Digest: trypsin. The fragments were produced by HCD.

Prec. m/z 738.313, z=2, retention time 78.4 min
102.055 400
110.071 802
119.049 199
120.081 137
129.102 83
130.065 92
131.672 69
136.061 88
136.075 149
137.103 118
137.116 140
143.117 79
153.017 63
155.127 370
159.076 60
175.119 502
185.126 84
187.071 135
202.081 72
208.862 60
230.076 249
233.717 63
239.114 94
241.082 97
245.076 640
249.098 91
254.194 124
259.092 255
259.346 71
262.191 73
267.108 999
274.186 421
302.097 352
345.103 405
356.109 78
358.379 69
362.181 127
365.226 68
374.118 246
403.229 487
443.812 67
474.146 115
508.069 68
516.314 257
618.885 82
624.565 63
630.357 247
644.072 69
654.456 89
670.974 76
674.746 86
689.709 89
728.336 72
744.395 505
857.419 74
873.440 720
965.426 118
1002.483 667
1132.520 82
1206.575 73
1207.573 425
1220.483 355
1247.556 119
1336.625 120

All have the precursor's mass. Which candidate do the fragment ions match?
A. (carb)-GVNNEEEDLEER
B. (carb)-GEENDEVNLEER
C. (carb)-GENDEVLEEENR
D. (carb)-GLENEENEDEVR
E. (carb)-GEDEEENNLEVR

Choice E, (carb)-GEDEEENNLEVR. A count of matched b and y ions gives 1 for A, 2 for B, 3 for C, 3 for D and 11 for E.

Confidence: almost certain, 99%
Peak labels: 102.055 is imm E; 175.119 is y1; 202.081 is a2; 230.076 is b2; 274.186 is y2; 345.103 is b3; 356.109 is EDE-H2O internal; 374.118 is EDE internal; 403.229 is y3; 474.146 is b4; 516.314 is y4; 630.357 is y5; 744.395 is y6; 873.440 is y7; 1002.483 is y8